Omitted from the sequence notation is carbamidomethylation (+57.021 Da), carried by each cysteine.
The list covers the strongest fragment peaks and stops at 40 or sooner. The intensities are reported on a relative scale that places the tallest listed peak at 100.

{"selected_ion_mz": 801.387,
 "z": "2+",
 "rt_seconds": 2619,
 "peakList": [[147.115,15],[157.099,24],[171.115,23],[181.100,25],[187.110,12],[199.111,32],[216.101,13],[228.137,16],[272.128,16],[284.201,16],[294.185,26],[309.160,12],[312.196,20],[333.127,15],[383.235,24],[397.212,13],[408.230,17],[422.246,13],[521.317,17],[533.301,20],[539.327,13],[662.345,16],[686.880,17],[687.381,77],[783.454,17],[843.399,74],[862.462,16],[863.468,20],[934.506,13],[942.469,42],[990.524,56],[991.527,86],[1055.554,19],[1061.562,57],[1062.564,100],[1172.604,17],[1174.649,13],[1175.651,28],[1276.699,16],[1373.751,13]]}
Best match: DVGM(ox)QLVGPEYSYK - 90%
Explained intensity: 18% | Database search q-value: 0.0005 | Measured neutral mass: 1600.759 Da
Peak assignments: y1 147.115 | y3 397.212 | y7 843.399 | y8 942.469 | y9 1055.554 | b3 272.128 | a2 187.110
Probable second peptide in the scan: VGAPTIAGATVEGTVEK [z=2] - b2 157.099 | b3 228.137 | y5 533.301 | b6 539.327 | y6 662.345 | y8 862.462 | y10 990.524 | y11 1061.562 | y12 1174.649

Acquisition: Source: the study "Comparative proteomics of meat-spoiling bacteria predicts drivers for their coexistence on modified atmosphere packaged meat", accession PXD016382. Proteolysis was carried out with trypsin. MS2 spectra: HCD, acquired on Q Exactive HF-X.